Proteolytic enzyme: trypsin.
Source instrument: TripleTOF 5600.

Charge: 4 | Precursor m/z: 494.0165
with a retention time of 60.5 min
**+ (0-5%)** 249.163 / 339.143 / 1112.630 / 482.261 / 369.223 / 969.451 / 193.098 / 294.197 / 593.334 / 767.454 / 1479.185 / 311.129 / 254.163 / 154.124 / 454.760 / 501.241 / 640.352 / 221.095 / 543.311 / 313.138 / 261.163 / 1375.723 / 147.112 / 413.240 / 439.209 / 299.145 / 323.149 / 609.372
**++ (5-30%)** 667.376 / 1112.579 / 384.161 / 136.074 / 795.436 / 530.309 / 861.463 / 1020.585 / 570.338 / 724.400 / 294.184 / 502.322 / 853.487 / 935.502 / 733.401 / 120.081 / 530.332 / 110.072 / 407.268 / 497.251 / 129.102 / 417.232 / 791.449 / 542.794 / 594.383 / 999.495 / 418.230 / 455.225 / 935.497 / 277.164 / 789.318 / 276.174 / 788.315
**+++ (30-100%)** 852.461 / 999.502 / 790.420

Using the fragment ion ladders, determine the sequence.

Taking the precursor at m/z 494.0165 with its charge of 4+, we get a neutral mass of 1972.037 Da.

Here is the y series, read from the C-terminus and starting from water plus a proton (19.018):
y1 147.112: +128.094 = K
y2 294.184: +147.072 = F
y3 407.268: +113.084 = L/I
y4 570.338: +163.070 = Y
y5 733.401: +163.063 = Y
y6 790.420: +57.019 = G
y7 861.463: +71.043 = A
Difference between MH+ and the last y ion: 1111.58 = a gap that this step does not resolve

The b ladder begins at 1.007 (a proton) and is read from the N-terminus:
b2 254.163: +253.156 = perhaps P + R (order unknown)
b3 417.232: +163.069 = Y
b4 530.309: +113.077 = L/I
b5 667.376: +137.067 = H
b6 724.400: +57.024 = G
b7 795.436: +71.036 = A
b8 852.461: +57.025 = G
b9 999.495: +147.034 = M(+15.99)
b10 1112.579: +113.084 = L/I

So far the sequence reads [253.156 Da]YLHGAGM(+15.99)LAGYYLFK, with masses in place of the unread parts. L is written for L/I.

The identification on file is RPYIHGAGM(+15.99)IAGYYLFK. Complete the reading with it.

Gap 253.156 -> RP (253.154)
The whole peptide comes to 1972.003 Da, against 1972.037 measured.

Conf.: 0.99
Peak identities:
147.112 y1 +K
294.184 y2 +F
407.268 y3 +L
570.338 y4 +Y
733.401 y5 +Y
790.420 y6 +G
861.463 y7 +A
254.163 b2 +RP
417.232 b3 +Y
530.309 b4 +I
667.376 b5 +H
724.400 b6 +G
795.436 b7 +A
852.461 b8 +G
999.495 b9 +M(+15.99)
1112.579 b10 +I
276.174 y2-H2O
935.497 b9-CH4SO
502.322 a4
193.098 internal GY-CO
221.095 internal GY
261.163 internal LF
323.149 internal HGAG
384.161 internal GYY
110.072 Imm-H
120.081 Imm-F
136.074 Imm-Y